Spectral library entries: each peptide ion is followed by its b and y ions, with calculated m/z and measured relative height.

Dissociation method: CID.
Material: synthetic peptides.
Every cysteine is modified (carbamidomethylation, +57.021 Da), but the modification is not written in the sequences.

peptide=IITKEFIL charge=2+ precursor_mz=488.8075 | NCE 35
227.175	27	b2
228.663	3	b4++
245.186	3	y2
328.223	2	b3
375.723	1	y6++
392.254	2	y3
423.260	15	b7++
432.265	2	y7++
456.318	4	b4
585.361	1	b5
649.392	3	y5
732.429	10	b6
750.440	100	y6
845.513	39	b7
863.524	3	y7

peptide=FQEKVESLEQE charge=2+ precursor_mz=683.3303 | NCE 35
276.134	36	b2
405.177	26	b3
481.245	3	y8++
518.246	11	y4
533.272	12	b4
545.767	22	y9++
605.278	49	y5
609.804	71	b10++
632.340	26	b5
734.320	17	y6
761.383	73	b6
833.389	10	y7
848.415	19	b7
961.499	83	b8
1090.542	100	b9
1218.600	4	b10

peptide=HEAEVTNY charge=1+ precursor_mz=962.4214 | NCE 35
338.146	9	b3
397.172	4	y3
467.188	40	b4
496.240	2	y4
566.257	100	b5
625.283	4	y5
667.305	39	b6
696.320	9	y6
781.348	76	b7
825.362	3	y7

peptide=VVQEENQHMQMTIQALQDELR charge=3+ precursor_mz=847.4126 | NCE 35
288.203	16	y2
327.203	5	b3
330.669	1	y5++
387.211	3	y6++
417.246	17	y3
456.245	4	b4
486.759	14	y8++
532.273	47	y4
543.301	3	y9++
548.248	3	b9++
585.288	8	b5
593.825	3	y10++
612.277	23	b10++
659.345	5	y11++
660.331	68	y5
677.798	19	b11++
699.331	6	b6
723.375	5	y12++
728.321	39	b12++
773.415	75	y6
784.863	18	b13++
788.895	6	y13++
827.389	35	b7
844.452	1	y7
857.424	4	y14++
884.411	83	b15++
940.953	14	b16++
964.448	5	b8
972.511	100	y8
978.475	12	y16++
1004.983	32	b17++
1042.996	3	y17++
1062.496	6	b18++
1085.595	16	y9
1095.489	6	b9
1107.518	26	y18++
1127.017	5	b19++
1186.643	14	y10
1223.547	9	b10
1317.683	4	y11
1354.588	8	b11
1455.635	3	b12
1568.720	4	b13

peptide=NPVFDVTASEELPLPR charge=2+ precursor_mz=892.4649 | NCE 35
272.172	7	y2
311.171	6	b3
385.256	2	y3
458.240	6	b4
482.309	100	y4
573.267	7	b5
595.393	36	y5
672.335	20	b6
724.435	16	y6
773.383	13	b7
835.443	8	y15++
844.420	14	b8
853.478	19	y7
931.452	8	b9
940.510	45	y8
1011.547	29	y9
1060.495	5	b10
1112.595	47	y10
1189.537	27	b11
1211.663	11	y11
1302.621	59	b12
1326.690	21	y12
1399.674	3	b13
1473.758	24	y13
1512.758	13	b14

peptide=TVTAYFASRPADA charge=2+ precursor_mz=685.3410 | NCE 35
373.208	54	b4
499.259	1	b9++
529.273	11	y5
536.271	3	b5
547.785	1	b10++
583.304	3	b11++
616.305	12	y6
640.817	11	b12++
754.377	2	b7
834.410	18	y8
841.409	5	b8
997.474	100	y9
1165.600	2	b11

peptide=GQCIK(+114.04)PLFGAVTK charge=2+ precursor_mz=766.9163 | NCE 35
248.160	2	y2
311.682	4	y6++
346.118	12	b3
347.229	4	y3
368.224	9	y7++
416.750	1	y8++
418.266	2	y4
456.242	2	b7++
459.202	9	b4
475.287	11	y5
537.819	5	y9++
558.287	4	b9++
594.361	3	y10++
622.356	8	y6
643.340	9	b11++
674.376	53	y11++
693.864	5	b12++
701.340	44	b5
735.440	5	y7
738.406	10	y12++
798.393	1	b6
832.493	100	y8
911.477	5	b7
1058.545	9	b8
1074.631	34	y9
1115.567	1	b9
1186.604	3	b10
1187.715	13	y10
1285.672	5	b11
1347.745	5	y11
1386.720	3	b12